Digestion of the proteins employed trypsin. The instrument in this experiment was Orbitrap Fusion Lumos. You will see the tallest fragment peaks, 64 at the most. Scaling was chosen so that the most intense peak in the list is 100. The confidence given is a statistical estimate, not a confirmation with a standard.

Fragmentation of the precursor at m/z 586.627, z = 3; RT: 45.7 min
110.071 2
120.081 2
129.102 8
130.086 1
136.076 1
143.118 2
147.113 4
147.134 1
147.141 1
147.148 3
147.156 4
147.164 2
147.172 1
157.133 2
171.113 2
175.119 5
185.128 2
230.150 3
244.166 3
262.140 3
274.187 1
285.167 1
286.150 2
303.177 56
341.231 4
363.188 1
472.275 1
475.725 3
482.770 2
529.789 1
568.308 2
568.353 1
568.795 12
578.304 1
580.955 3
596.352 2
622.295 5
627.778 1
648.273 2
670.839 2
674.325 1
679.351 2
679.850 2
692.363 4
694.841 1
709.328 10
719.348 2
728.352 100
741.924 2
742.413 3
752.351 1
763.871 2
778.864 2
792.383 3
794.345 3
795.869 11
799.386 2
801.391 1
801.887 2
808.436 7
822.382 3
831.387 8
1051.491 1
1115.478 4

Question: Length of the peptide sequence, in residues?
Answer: Residues: 16.

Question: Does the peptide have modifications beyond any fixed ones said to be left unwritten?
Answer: No modifications to list.

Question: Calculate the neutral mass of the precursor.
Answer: With 1.00728 as the proton mass, (m/z − 1.00728) × 3 = 1756.859 Da.

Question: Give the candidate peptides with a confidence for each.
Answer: ALRPTGPDRGDGFDQR, 0.99

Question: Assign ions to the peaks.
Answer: 175.119: y1 | 303.177: y2 | 622.295: y5 | 794.345: y7 | 475.725: y8++ | 709.328: y13++ | 185.128: b2 | 341.231: b3 | 596.352: b6 | 808.436: b8 | 482.770: b9++ | 568.795: b11++ | 670.839: b13++ | 728.352: b14++ | 792.383: b15++ | 285.167: y2-H2O | 286.150: y2-NH3 | 778.864: y14-NH3++ | 719.348: b14-H2O++ | 157.133: a2 | 580.955: parent-NH3+++ | 120.081: immonium F

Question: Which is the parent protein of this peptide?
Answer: THO complex subunit 2 (THO2, P53552), residues 1465 to 1480.

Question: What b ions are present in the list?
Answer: b2, b3, b6, b8, b9, b11, b13, b14 and b15.

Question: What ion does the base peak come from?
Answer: The peak at m/z 728.352 is the ion b14++, which here means the first 14 residues (ALRPTGPDRGDGFD), charge 2+.

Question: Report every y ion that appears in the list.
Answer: y1, y2, y5, y7, y8 and y13.